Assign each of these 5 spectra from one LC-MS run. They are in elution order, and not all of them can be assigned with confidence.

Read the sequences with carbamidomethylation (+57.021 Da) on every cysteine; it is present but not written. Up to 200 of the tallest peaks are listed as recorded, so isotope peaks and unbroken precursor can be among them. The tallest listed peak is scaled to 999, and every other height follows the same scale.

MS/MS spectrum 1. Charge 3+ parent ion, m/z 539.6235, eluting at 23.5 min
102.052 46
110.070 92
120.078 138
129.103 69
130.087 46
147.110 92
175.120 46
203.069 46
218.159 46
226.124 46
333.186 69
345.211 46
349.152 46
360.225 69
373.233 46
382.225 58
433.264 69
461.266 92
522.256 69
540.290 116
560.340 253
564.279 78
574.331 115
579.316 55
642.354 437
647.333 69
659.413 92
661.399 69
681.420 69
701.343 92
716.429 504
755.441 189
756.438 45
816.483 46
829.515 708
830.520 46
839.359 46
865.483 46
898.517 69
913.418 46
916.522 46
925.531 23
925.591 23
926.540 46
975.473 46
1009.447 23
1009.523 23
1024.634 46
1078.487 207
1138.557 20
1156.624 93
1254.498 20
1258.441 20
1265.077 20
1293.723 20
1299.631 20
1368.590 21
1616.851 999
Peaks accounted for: 175.120 is y1 +R, 564.279 is y4 +YPE, 701.343 is y5 +H, 1156.624 is y9, 647.333 is y10²⁺ +H, 574.331 is b5, 916.522 is b8 +LQT, 913.418 is y7-NH3, 898.517 is b8-H2O, 1616.851 is prec, 110.070 is imm. H
First choice: [Gln->pyro-Glu]-QVLHILQTHYPER
Reliability: 0.90
Could also be: nothing close
Elemental formula: C74H113N21O20; Bond coverage: 6 of 12

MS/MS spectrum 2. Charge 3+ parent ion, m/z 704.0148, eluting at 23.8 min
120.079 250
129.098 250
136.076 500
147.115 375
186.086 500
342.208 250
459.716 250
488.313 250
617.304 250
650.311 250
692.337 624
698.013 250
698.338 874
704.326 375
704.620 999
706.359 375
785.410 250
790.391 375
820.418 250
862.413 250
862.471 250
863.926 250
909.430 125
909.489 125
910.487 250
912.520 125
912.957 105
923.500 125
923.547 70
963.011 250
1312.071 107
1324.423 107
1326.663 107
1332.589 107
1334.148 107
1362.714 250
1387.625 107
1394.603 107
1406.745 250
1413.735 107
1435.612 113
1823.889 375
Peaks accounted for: 147.115 is y1 +K, 488.313 is y4 +ELV, 706.359 is y13²⁺, 820.418 is y15²⁺ +DL, 863.926 is y16²⁺ +S, 1823.889 is y17 +P, 186.086 is b2 +QG, 909.430 is b9-H2O, 698.013 is prec-H2O³⁺, 698.338 is prec-NH3³⁺
First choice: QGTPSDLLDSGHLGEDELVK
Reliability: 0.90
Could also be: nothing close
Elemental formula: C89H144N24O35; Bond coverage: 7 of 19

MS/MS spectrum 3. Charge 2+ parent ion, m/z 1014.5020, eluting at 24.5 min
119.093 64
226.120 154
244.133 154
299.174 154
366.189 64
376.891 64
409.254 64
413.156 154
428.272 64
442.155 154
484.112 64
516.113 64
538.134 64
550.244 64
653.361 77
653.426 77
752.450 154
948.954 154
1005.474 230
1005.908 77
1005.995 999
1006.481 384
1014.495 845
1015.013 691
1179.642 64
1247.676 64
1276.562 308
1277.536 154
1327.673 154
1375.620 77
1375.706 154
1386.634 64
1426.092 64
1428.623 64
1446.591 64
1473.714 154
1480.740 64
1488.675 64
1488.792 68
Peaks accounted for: 1276.562 is y10, 1375.620 is y11 +V, 299.174 is b3 +QGL, 653.361 is b6 +KPE, 1327.673 is b12, 948.954 is b16²⁺, 409.254 is b4-H2O, 1473.714 is b13-NH3, 1005.995 is prec-NH3²⁺, 1014.495 is prec²⁺
First choice: QGLKPEVPGYEEYYDKL
Reliability: 0.90
Could also be: nothing close
Elemental formula: C94H138N20O30; Bond coverage: 5 of 16

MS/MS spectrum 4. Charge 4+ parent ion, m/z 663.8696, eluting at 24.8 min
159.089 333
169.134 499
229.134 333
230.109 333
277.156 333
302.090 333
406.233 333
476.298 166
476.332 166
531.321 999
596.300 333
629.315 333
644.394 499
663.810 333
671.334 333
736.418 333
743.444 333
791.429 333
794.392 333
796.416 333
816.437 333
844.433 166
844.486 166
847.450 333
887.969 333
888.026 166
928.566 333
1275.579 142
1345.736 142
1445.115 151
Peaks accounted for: 531.321 is y5, 644.394 is y6 +I, 1345.736 is y13
First choice: LNQATVIAAGPGITNTTTGQVIPTSVK
Reliability: 0.60
Could also be: nothing close

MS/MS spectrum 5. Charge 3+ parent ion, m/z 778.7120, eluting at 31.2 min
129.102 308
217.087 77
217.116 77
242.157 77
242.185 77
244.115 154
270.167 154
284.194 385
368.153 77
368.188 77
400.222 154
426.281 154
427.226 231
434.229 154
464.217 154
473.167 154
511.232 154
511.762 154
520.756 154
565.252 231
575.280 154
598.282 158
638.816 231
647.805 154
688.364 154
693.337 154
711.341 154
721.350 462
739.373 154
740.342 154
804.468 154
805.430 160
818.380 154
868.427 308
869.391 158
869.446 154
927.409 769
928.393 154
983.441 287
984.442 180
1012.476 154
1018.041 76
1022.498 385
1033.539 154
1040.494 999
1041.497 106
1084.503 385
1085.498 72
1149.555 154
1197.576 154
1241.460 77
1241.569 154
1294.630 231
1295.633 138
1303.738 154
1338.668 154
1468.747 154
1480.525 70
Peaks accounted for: 565.252 is y4, 721.350 is y6 +GV, 868.427 is y7 +F, 983.441 is y8 +D, 1084.503 is y9 +T, 1197.576 is y10 +L, 1294.630 is y11 +P, 647.805 is y11²⁺, 511.232 is b5, 711.341 is b7 +SI, 927.409 is b9 +TD, 464.217 is b9²⁺, 1040.494 is b10 +L, 520.756 is b10²⁺, 638.816 is y11-H2O²⁺, 693.337 is b7-H2O, 1022.498 is b10-H2O, 984.442 is y8+i, 1041.497 is b10+i, 1085.498 is y9+i, 1295.633 is y11+i
First choice: SGQHTSITDLPLTDFGVMQMR
Reliability: 0.99
Could also be: nothing close
Elemental formula: C99H160N28O33S2; Bond coverage: 10 of 20

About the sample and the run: Experimental condition: organism: Schwanniomyces etchellsii; strain: CECT 11406; material: yeast cells. Protease: trypsin. The instrument in this experiment was TripleTOF 6600+.